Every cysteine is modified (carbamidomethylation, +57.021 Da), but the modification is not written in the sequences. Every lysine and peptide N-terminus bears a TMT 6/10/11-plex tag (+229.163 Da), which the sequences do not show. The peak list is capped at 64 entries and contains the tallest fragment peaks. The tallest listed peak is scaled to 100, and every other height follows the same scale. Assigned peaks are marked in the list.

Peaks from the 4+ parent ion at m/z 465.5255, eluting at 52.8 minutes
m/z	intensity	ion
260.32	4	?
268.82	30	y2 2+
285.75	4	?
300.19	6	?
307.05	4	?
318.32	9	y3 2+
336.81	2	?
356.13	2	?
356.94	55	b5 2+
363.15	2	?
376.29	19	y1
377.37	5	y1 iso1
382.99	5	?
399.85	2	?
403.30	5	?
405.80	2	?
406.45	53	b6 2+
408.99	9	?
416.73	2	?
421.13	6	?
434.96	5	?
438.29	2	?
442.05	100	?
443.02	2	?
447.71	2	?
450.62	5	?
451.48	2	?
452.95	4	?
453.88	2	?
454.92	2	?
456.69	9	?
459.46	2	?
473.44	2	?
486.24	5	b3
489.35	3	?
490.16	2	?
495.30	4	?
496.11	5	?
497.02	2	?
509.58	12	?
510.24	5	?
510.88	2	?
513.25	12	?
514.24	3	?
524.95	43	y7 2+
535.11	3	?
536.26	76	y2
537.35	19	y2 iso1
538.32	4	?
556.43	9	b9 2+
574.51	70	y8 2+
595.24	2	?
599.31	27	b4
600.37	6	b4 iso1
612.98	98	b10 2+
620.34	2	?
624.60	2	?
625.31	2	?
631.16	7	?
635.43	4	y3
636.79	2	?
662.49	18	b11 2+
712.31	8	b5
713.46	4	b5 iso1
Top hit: AANILVGENLVCK (0.99)
Modified residues: only the fixed ones; Calculated monoisotopic mass: 1858.0752 Da; Mass error: -1.2 ppm; Cleavages seen: 8 of 12; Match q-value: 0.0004; Stretches of unproven order: A1-N3, G7-N9

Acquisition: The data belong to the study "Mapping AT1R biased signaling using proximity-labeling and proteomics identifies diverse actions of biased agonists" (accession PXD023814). The sample under study is from Homo sapiens. Doxycycline-induced AT1R-APEX cells, biotin-phenol/H2O2 labeling, TCA precipitation, streptavidin enrichment, LysC/trypsin on-bead digestion, SL-TMT labeling and pooling, Sep-Pak C18; Orbitrap Fusion / Fusion Lumos LC-MS/MS. Experimental condition: material: cells (streptavidin-enriched proximity-labeled proteins); genotype: doxycycline-inducible AT1R-APEX overexpression; extract: biotin-streptavidin enrichment; method: TMT multiplexed labeling, Orbitrap. Protease: trypsin. MS/MS fragmentation: CID. Fragments were measured at unit resolution, so match them within 0.5 m/z.